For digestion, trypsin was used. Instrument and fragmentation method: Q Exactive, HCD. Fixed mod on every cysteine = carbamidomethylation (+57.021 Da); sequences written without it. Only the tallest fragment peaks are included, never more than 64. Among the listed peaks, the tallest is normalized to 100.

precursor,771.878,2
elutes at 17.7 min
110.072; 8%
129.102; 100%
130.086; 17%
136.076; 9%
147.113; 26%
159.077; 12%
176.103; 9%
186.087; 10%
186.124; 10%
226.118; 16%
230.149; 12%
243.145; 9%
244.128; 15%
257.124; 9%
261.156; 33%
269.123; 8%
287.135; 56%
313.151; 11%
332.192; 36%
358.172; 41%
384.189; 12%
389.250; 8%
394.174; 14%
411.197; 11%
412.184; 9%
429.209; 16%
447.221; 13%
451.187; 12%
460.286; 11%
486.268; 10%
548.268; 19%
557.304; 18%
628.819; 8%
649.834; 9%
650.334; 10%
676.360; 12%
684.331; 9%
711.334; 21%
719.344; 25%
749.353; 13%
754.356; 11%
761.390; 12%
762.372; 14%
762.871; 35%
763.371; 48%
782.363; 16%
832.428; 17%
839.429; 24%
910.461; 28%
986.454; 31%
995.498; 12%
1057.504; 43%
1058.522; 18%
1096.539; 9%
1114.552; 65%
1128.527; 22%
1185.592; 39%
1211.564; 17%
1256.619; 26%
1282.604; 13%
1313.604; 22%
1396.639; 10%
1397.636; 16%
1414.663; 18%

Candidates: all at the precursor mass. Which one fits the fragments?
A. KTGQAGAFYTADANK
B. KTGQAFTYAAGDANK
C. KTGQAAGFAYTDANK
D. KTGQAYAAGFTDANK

C, which is KTGQAAGFAYTDANK. Ion types: b and y; matched: 16 for A, 14 for B, 22 for C and 16 for D.

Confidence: 0.99
Marked peaks: 129.10 [y1-18]; 130.09 [y1-17]; 136.08 [imm Y]; 147.11 [y1]; 159.08 [TG internal]; 186.09 [GQ internal]; 230.15 [b2]; 243.15 [y2-18]; 244.13 [y2-17]; 257.12 [GQA internal]; 261.16 [y2]; 269.12 [TGQ-18 internal]; 287.14 [TGQ internal]; 332.19 [y3]; 358.17 [TGQA internal]; 429.21 [y4-18]; 447.22 [y4]; 486.27 [b5]; 548.27 [y5]; 557.30 [b6]; 711.33 [y6]; 761.39 [b8]; 762.87 [parent-18^2]; 763.37 [parent-17^2]; 782.36 [y7]; 832.43 [b9]; 986.45 [y9]; 995.50 [b10]; 1057.50 [y10]; 1096.54 [b11]; 1128.53 [y11]; 1211.56 [b12]; 1282.60 [b13]; 1313.60 [y13]; 1396.64 [b14]; 1397.64 [y14-17]; 1414.66 [y14]